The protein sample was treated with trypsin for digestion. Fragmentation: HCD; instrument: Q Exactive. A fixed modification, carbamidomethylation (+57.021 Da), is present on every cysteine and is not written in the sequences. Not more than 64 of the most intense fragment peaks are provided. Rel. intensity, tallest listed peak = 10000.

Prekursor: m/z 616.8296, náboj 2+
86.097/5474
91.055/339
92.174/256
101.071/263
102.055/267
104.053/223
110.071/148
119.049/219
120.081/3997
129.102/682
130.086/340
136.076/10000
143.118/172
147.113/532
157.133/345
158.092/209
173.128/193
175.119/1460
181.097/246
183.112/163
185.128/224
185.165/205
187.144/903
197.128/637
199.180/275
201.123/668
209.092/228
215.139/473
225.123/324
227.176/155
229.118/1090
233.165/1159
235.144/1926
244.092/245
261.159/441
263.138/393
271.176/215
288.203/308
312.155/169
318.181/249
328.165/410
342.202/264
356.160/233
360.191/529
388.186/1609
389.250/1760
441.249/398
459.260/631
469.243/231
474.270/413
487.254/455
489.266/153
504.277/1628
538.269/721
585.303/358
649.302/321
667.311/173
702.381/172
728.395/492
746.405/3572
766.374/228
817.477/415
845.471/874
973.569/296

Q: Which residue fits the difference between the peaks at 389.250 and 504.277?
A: The distance between the peaks is 115.027, which fits the residue mass of aspartate (D), 115.027.

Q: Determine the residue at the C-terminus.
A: Arginine, i.e. R.

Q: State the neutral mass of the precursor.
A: 1231.645 Da = 2 × (m/z − 1.00728).

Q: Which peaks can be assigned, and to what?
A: y1 = 175.119; y2 = 288.203; y3 = 389.250; y4 = 504.277; y6 = 746.405; y7 = 845.471; b2 = 225.123; b3 = 388.186; b4 = 487.254; y1-NH3 = 158.092; y2-NH3 = 271.176; y6-H2O = 728.395; b4-H2O = 469.243; a2 = 197.128; a3 = 360.191; a4 = 459.260; int(TL-CO) = 187.144; int(VE-CO) = 201.123; int(TL) = 215.139; int(VE) = 229.118; int(YV-CO) = 235.144; int(YV) = 263.138; int(VEI) = 342.202; L/I immonium = 86.097; Q immonium = 101.071; E immonium = 102.055; Y immonium = 136.076

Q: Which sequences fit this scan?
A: (-17.03)-QLYVEIDTLR
Match probability: 0.99

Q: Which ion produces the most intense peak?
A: Ion Y immonium is the peak at m/z 136.076: the immonium ion of tyrosine.

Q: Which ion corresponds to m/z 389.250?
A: Peak at m/z 389.250, assigned y3: the last 3 residues (TLR), charge 1+.